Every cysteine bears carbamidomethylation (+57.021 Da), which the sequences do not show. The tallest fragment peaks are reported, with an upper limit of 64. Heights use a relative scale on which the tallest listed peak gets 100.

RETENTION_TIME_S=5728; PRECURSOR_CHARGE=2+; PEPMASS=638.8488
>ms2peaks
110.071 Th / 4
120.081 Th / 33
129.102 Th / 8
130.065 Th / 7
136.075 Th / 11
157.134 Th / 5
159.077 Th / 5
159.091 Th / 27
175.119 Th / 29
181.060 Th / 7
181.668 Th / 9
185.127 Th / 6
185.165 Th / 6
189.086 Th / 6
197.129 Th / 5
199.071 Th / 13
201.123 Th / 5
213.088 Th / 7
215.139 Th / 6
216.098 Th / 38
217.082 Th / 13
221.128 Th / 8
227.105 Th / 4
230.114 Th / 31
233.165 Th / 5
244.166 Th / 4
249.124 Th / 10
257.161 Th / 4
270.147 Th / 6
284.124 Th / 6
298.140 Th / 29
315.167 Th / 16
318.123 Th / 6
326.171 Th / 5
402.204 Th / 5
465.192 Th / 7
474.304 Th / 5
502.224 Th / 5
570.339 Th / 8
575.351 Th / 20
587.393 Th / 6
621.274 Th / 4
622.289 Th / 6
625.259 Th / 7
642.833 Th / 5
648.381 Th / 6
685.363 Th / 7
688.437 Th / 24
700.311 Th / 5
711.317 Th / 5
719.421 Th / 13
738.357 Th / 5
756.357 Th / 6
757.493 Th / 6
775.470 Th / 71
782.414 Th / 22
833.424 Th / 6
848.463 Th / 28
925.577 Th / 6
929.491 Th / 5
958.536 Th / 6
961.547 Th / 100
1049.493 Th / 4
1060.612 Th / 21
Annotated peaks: 175.119 [y1 +R] | 474.304 [y4 +TVV] | 575.351 [y5 +T] | 688.437 [y6 +I] | 775.470 [y7 +S] | 961.547 [y8 +W] | 1060.612 [y9 +V] | 217.082 [b2 +DT] | 257.161 [y2-NH3] | 199.071 [b2-H2O] | 298.140 [b3-H2O] | 189.086 [a2] | 197.129 [int. IT-H2O] | 201.123 [int. TV] | 215.139 [int. IT] | 159.091 [imm. W]
Interpretation: DTVWSITTVVR
Assignment confidence: secure
Modified residues: none | Elemental formula: C57H93N15O18 | Monoisotopic mass: 1275.6823 Da | Precursor mass error: +0.6 ppm | Matched intensity: 47% | Bond coverage: 7 of 10 | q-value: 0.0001 | Protein match: Phenolphthiocerol/phthiocerol polyketide synthase subunit D (ppsD, P9WQE3) | Order taken from the database: D1-T2, T8-V10

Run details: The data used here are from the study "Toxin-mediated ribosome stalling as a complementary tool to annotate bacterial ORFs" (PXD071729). The biological source of the sample is Mycobacterium tuberculosis H37Rv. The digest was prepared with trypsin. The peptides were measured on Orbitrap Eclipse.